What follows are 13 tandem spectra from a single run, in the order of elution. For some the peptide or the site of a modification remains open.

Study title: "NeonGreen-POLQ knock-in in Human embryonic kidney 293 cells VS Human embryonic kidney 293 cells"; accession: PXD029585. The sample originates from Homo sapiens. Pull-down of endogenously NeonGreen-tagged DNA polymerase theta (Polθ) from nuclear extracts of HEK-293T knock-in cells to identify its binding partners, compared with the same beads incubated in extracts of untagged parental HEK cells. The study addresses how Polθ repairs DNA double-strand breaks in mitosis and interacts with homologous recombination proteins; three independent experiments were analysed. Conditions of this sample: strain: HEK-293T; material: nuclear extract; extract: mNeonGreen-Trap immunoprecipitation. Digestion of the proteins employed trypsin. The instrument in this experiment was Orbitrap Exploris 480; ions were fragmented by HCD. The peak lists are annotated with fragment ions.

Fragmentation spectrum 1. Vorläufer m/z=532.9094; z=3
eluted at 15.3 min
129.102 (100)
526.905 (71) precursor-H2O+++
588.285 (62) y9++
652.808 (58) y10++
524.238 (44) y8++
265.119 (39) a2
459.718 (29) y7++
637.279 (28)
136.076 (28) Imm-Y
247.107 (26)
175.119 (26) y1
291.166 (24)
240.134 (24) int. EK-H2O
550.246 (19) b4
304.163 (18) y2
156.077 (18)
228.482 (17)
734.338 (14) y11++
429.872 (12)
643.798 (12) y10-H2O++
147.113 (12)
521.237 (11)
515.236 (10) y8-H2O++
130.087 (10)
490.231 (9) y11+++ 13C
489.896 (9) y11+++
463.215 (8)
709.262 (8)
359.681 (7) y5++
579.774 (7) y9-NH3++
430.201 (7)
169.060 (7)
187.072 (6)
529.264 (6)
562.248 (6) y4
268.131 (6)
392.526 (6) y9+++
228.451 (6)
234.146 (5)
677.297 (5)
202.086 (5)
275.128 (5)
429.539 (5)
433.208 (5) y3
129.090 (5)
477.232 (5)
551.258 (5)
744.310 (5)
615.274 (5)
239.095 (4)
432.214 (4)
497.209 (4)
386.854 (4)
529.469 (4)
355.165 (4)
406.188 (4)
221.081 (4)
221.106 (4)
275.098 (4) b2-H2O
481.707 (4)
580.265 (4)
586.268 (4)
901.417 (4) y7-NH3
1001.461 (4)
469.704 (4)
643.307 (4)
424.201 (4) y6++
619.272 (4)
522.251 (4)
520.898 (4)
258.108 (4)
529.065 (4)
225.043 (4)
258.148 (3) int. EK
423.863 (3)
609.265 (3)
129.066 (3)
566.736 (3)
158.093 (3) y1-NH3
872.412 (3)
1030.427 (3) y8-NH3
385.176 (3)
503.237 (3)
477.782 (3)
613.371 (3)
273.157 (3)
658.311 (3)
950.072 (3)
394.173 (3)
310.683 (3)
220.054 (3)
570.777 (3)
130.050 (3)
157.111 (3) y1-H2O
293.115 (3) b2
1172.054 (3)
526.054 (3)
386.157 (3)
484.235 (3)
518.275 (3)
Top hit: EYEKEAEREEER (near certain)
Mods: none
Calculated mass: 1595.7063 Da
Bonds covered: 11 of 11
Protein: RNA-binding protein 25 (RBM25, P49756)
Taxon: Homo sapiens

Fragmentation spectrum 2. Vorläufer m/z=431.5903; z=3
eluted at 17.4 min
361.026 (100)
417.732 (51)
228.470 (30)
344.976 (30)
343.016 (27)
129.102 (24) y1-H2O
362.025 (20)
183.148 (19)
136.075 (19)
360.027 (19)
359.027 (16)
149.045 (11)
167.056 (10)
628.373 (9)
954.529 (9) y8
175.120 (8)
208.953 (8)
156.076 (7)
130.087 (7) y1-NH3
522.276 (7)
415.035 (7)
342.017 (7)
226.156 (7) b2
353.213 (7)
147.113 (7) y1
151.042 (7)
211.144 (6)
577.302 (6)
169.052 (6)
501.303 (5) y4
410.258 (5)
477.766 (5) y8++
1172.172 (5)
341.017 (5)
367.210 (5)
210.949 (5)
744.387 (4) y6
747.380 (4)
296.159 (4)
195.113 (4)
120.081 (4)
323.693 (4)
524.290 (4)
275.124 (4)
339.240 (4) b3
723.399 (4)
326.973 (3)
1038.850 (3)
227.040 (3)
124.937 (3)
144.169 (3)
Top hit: KPIPLENPKEK (very likely)
Mods: none
Calculated mass: 1291.7500 Da
Bonds covered: 5 of 10
Protein: Nucleolar complex protein 3 homolog (NOC3L, Q8WTT2)
Taxon: Homo sapiens

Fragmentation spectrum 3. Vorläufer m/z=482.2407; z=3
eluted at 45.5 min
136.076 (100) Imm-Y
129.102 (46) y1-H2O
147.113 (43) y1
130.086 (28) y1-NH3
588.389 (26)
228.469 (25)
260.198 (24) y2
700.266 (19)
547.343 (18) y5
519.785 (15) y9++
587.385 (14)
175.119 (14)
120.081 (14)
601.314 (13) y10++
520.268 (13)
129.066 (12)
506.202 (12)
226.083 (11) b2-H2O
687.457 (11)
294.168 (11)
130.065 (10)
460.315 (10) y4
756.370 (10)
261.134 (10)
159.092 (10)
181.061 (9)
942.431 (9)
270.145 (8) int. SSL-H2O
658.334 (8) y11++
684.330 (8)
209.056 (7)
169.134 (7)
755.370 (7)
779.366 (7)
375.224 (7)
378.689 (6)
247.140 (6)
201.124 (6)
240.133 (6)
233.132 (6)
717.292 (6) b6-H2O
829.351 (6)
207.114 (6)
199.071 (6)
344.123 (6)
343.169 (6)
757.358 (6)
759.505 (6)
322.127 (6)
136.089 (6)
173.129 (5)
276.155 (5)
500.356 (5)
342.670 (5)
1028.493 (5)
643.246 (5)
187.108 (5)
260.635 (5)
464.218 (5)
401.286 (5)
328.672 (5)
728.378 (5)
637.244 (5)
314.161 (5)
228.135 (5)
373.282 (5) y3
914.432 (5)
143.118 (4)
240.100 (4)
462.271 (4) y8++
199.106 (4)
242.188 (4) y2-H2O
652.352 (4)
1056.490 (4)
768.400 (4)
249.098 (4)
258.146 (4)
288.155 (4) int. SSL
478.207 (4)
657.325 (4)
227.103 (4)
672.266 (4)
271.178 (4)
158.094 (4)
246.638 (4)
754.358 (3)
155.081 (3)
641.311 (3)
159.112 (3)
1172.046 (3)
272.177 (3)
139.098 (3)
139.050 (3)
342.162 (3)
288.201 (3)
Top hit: ENYDRGYSSLLK (near certain)
Mods: none
Calculated mass: 1443.6994 Da
Bonds covered: 9 of 11
Protein: Probable ATP-dependent RNA helicase DDX5 (DDX5, P17844)
Taxon: Homo sapiens

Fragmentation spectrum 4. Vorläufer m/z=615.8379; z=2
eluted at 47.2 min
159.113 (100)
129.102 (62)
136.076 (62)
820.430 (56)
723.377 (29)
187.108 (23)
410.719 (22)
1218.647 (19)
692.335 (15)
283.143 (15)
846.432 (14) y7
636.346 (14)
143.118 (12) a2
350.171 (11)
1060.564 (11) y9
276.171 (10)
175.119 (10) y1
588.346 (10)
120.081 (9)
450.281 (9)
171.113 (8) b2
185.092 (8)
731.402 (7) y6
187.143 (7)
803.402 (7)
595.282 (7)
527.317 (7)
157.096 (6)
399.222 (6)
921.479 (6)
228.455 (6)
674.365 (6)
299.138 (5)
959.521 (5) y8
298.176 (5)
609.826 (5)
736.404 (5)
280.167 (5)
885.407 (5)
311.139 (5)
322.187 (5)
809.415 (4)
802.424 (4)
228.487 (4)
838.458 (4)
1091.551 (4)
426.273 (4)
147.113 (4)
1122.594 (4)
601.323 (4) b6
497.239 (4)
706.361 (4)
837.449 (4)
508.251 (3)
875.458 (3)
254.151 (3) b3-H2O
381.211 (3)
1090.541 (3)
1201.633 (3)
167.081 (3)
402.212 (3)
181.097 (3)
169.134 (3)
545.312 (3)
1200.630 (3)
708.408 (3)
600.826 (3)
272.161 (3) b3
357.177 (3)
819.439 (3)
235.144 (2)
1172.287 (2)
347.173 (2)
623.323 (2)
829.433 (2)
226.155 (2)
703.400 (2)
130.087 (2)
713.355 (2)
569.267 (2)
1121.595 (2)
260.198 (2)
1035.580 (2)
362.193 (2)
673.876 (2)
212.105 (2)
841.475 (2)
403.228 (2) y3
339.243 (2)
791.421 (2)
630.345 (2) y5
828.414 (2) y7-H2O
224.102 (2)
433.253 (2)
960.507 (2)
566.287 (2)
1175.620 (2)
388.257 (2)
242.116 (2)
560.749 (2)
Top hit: AVTLDTQVVER (very likely)
Mods: none
Calculated mass: 1229.6616 Da
Bonds covered: 7 of 10
Protein: Protein SERAC1 (SERAC1, Q96JX3)
Taxon: Homo sapiens
Likely interfering peptide: SVYFKPSLTPSGEFRK, charge 3, m/z 615.00; its peaks: 147.11: y1, 187.11: b2, 350.17: b3, 450.28: y3, 497.24: b4, 636.35: y5, 723.38: y6, 809.42: b7, 820.43: y7, 921.48: y8, 1121.60: y10, 1218.65: y11

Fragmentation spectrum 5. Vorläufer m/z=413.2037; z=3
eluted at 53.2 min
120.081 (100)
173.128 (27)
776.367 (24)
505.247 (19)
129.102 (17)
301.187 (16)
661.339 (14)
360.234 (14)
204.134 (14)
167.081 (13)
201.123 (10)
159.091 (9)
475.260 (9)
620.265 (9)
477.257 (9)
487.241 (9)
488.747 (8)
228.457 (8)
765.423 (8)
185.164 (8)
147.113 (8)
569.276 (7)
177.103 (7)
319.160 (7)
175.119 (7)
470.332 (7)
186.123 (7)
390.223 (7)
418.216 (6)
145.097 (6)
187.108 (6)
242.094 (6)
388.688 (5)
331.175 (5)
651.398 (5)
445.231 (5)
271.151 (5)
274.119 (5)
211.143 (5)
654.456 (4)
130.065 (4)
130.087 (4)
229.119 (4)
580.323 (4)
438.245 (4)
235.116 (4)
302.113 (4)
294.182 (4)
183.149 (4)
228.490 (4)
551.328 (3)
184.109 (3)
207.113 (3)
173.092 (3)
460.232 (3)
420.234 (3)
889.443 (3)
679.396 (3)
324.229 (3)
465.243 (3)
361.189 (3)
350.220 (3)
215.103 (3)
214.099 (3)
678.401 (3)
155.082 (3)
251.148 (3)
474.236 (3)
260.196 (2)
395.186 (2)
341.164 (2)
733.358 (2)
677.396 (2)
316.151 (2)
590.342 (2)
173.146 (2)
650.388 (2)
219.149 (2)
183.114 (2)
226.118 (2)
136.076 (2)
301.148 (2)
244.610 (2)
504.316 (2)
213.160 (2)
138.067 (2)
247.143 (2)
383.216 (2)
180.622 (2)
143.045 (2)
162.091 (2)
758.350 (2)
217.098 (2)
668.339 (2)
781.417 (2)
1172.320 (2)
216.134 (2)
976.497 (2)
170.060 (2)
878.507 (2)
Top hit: unidentified

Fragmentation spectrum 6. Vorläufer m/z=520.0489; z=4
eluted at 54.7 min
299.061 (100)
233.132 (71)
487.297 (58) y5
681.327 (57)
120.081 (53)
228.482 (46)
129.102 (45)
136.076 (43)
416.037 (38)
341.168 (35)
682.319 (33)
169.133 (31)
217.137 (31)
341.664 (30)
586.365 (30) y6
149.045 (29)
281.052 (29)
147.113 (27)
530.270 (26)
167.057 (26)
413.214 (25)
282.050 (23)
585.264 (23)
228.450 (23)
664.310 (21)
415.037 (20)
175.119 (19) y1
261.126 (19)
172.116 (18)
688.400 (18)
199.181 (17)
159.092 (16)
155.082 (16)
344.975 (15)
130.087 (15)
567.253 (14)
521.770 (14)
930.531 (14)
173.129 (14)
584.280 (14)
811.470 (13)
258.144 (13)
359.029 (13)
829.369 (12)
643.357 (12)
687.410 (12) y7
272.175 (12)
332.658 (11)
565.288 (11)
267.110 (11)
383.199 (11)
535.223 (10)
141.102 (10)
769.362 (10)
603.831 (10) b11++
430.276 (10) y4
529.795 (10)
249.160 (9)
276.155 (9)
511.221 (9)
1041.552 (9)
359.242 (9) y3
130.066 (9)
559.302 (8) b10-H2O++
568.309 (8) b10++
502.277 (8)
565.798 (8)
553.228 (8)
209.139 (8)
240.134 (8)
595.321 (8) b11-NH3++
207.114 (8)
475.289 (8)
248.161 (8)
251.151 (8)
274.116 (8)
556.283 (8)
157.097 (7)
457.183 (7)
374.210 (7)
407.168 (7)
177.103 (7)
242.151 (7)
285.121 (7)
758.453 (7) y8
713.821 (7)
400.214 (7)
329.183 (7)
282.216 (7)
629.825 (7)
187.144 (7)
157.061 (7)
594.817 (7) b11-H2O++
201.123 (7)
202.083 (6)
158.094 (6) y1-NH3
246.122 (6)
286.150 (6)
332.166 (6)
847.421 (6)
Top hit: LKEHIIGQESAIATVGAAIR (very likely)
Mods: none
Calculated mass: 2076.1691 Da
Bonds covered: 9 of 19
Protein: Mitochondrial disaggregase (CLPB, Q9H078)
Taxon: Homo sapiens

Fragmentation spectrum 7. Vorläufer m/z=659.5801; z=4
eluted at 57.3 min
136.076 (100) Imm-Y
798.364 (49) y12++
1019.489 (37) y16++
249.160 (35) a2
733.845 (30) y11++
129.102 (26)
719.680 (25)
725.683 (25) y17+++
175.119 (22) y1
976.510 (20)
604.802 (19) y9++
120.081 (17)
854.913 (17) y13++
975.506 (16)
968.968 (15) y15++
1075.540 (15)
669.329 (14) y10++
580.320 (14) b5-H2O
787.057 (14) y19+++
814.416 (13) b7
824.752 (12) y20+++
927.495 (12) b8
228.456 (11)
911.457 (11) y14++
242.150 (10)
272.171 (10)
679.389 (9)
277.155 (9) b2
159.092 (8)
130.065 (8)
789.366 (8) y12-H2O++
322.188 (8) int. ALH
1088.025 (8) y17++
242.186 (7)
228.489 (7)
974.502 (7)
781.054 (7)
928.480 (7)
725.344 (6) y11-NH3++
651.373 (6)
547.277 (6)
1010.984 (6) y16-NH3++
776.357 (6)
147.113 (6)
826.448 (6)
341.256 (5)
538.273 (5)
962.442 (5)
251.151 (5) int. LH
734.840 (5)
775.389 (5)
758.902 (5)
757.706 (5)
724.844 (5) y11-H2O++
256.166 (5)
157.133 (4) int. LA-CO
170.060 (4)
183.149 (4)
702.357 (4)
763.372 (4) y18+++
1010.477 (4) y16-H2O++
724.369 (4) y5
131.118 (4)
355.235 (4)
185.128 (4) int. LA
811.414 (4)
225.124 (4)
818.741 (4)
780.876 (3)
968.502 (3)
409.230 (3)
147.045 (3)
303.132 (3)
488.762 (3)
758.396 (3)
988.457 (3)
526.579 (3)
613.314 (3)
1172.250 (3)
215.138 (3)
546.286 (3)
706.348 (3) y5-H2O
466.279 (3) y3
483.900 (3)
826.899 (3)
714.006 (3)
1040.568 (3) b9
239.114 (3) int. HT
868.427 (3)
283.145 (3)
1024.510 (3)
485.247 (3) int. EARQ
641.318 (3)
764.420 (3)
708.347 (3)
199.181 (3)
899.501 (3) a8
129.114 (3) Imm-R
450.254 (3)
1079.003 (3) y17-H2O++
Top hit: YLALHTDLLEEEARQEEEYKR (near certain)
Mods: none
Calculated mass: 2634.2926 Da
Bonds covered: 15 of 20
Protein: Splicing factor, suppressor of white-apricot homolog (SFSWAP, Q12872)
Taxon: Homo sapiens

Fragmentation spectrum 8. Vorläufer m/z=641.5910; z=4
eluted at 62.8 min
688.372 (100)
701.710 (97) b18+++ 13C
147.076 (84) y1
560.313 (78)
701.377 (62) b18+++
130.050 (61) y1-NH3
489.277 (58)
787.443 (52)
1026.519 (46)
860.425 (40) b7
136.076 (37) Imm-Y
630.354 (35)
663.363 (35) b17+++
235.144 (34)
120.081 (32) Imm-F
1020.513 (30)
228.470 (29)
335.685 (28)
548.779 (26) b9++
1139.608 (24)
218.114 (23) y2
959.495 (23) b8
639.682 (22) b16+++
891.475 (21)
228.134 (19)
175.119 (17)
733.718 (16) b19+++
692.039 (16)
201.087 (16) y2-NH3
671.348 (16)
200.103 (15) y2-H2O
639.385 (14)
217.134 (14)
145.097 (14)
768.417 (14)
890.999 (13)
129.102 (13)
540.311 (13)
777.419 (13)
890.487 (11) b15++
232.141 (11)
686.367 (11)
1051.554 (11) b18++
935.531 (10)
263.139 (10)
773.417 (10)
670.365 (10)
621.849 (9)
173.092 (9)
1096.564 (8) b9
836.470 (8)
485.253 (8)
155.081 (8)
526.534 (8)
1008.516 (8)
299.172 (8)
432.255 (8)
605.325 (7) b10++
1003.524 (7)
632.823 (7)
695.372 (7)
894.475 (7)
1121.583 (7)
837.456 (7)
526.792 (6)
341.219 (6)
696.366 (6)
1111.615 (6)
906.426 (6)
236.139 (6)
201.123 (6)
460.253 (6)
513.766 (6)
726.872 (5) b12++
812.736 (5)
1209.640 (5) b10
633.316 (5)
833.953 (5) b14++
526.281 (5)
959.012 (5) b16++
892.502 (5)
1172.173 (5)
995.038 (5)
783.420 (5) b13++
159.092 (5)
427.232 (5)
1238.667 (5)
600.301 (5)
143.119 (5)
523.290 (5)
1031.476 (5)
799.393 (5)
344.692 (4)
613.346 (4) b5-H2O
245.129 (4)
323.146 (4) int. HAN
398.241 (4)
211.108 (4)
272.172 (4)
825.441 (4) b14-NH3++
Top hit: TYRPLNDVHIKDITIHANPFAQ (near certain)
Mods: none
Calculated mass: 2562.3343 Da
Bonds covered: 14 of 21
Protein: Peptidyl-prolyl cis-trans isomerase-like 3 (PPIL3, Q9H2H8)
Taxon: Homo sapiens

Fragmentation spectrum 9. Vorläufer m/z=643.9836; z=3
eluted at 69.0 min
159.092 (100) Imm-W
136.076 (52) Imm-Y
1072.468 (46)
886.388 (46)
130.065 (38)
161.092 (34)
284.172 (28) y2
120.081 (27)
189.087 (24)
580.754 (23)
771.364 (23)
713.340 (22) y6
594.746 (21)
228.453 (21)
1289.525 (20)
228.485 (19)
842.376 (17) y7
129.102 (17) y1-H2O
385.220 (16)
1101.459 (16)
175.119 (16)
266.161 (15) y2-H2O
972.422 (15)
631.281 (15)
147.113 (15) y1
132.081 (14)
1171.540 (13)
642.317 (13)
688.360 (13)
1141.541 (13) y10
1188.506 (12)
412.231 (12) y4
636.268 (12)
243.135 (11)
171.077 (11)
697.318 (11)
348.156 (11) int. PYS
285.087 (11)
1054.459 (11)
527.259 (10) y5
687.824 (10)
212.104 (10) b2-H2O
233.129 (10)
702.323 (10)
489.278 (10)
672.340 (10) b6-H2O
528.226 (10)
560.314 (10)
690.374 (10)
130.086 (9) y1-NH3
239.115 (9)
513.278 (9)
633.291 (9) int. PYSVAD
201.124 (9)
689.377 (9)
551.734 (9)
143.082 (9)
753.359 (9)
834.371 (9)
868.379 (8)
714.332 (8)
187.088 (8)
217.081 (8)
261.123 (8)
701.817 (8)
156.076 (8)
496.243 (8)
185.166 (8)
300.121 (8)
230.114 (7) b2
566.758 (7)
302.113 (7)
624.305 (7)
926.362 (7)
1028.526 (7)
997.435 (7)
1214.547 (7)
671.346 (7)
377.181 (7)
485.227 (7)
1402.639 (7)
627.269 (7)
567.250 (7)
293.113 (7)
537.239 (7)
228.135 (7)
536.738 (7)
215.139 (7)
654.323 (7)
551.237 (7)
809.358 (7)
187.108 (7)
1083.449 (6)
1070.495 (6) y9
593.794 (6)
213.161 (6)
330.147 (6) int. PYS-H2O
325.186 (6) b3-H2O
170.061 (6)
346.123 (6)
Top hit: QTLPYSVADLEWDAGHK (near certain)
Mods: none
Calculated mass: 1928.9268 Da
Bonds covered: 9 of 16
Protein: Metal-response element-binding transcription factor 2 (MTF2, Q9Y483)
Taxon: Homo sapiens

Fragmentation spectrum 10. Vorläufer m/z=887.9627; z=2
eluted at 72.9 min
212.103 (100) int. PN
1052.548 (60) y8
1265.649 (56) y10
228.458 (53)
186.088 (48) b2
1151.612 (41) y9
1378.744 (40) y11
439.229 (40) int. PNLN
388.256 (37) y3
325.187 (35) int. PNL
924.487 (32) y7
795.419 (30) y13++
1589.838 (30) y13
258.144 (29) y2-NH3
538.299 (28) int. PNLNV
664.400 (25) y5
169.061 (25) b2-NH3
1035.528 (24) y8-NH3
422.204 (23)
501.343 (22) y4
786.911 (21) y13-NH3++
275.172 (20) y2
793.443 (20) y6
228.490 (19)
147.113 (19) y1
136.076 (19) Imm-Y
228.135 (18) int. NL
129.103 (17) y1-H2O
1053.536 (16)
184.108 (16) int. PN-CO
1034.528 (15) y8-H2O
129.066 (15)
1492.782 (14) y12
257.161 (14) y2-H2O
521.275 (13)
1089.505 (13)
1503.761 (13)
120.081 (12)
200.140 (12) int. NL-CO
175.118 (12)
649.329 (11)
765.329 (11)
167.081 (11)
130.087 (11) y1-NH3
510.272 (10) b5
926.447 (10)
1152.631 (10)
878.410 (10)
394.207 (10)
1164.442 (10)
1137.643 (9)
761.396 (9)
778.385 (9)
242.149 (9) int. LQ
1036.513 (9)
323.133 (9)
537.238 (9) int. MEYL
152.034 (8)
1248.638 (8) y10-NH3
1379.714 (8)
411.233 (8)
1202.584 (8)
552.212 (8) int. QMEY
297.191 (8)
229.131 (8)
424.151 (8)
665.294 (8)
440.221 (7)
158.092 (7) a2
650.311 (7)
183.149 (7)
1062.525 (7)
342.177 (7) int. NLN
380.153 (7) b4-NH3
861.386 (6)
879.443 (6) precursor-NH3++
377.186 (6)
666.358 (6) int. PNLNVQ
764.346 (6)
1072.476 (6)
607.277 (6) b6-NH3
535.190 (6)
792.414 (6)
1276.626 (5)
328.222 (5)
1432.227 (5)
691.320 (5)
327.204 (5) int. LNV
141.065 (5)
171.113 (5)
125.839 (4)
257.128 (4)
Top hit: GQPNLNVQMEYLLQK (near certain)
Mods: none
Calculated mass: 1773.9084 Da
Bonds covered: 13 of 14
Protein: Thyroid transcription factor 1-associated protein 26 (CCDC59, Q9P031)
Taxon: Homo sapiens

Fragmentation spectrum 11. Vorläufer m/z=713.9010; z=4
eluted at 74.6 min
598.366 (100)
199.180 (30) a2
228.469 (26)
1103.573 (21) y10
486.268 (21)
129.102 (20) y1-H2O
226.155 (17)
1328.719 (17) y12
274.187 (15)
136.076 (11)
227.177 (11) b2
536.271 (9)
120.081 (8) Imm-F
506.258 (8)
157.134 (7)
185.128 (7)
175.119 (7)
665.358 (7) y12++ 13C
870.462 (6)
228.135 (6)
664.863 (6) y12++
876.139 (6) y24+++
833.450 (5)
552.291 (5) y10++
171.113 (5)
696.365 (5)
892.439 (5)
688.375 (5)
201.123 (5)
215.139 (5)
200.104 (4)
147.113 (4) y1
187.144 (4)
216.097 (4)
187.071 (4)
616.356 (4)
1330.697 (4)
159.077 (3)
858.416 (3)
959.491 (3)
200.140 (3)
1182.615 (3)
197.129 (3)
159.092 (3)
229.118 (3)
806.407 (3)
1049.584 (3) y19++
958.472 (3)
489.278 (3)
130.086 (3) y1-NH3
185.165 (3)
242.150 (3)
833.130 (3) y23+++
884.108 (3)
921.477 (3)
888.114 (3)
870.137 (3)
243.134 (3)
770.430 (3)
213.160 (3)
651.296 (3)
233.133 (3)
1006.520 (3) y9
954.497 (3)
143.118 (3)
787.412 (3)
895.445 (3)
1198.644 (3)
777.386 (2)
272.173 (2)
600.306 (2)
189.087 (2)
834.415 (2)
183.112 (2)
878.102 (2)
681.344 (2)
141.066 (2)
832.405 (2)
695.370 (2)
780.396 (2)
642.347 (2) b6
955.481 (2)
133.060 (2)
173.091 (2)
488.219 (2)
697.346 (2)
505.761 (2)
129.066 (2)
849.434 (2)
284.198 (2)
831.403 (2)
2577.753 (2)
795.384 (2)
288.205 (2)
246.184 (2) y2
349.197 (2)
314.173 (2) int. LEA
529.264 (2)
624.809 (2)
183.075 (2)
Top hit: ILEASQLKETLQAVPKPGAFDLEQVK (very likely)
Mods: none
Calculated mass: 2851.5695 Da
Bonds covered: 9 of 25
Protein: DNA-directed RNA polymerase, mitochondrial (POLRMT, O00411)
Taxon: Homo sapiens

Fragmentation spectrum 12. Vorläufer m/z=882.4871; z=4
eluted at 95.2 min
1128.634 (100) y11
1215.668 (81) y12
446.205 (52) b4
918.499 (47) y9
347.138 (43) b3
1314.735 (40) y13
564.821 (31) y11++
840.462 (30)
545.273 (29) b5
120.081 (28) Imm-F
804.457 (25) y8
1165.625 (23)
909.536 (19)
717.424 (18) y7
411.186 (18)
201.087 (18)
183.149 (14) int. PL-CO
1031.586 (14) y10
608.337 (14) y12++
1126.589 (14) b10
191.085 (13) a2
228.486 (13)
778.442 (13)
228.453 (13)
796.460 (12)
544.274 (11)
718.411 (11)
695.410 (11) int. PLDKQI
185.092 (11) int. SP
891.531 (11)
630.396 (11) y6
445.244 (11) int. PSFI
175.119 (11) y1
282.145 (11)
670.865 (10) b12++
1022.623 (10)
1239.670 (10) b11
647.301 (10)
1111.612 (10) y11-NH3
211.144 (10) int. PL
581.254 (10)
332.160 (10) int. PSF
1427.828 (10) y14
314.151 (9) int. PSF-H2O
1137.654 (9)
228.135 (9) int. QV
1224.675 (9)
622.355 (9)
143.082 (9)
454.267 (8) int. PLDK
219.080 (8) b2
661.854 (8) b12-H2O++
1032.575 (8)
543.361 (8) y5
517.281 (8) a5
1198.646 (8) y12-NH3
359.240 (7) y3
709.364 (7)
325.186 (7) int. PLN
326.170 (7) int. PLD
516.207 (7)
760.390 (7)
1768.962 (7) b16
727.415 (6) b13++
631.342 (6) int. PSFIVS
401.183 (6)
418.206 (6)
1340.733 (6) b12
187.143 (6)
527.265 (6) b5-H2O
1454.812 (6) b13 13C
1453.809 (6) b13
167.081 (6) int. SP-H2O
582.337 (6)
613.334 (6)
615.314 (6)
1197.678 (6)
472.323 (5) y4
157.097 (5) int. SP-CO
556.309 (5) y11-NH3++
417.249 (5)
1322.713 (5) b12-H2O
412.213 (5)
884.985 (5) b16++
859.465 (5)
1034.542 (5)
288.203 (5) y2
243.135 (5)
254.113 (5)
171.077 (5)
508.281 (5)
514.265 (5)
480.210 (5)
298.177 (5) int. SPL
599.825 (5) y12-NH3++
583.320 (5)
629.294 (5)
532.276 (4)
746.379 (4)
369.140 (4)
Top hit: SMQVVPLDKQITIIDSPSFIVSPLNSSSALALR (near certain)
Mods: none
Calculated mass: 3525.9117 Da
Bonds covered: 23 of 32
Protein: Guanine nucleotide-binding protein-like 3 (GNL3, Q9BVP2)
Taxon: Homo sapiens

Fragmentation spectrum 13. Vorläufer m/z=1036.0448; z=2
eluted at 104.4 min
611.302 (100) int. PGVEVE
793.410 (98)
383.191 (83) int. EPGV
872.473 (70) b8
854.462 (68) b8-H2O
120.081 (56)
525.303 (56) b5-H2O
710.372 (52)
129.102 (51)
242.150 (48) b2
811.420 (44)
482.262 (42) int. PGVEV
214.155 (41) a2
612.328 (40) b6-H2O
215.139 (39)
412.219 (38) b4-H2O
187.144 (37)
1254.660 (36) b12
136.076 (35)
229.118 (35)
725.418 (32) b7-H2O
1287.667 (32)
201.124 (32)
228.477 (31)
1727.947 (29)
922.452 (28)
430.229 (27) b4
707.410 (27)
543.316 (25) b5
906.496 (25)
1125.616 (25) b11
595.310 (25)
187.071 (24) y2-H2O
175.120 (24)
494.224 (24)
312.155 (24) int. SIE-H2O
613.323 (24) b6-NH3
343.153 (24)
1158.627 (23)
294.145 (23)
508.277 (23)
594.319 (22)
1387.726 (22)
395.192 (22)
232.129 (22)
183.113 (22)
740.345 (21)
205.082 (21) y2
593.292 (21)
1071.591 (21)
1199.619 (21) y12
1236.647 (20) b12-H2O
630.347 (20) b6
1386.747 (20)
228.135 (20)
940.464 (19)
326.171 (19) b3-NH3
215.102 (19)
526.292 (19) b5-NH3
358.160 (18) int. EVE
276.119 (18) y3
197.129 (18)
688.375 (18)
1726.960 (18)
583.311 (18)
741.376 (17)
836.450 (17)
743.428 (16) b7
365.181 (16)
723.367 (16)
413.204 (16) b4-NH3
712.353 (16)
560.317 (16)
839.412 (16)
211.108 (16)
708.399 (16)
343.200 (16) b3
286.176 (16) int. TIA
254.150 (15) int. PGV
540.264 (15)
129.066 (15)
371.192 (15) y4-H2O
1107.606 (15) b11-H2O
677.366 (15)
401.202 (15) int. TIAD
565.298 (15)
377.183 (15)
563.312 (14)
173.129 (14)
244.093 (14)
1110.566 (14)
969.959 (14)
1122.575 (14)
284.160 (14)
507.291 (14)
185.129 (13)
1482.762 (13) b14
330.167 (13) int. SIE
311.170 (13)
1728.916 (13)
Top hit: QITSISIEPGVEVEVTIADA (near certain)
Mods: none
Calculated mass: 2070.0732 Da
Bonds covered: 12 of 19
Protein: Small ribosomal subunit protein uS10 (RPS20, P60866)
Taxon: Homo sapiens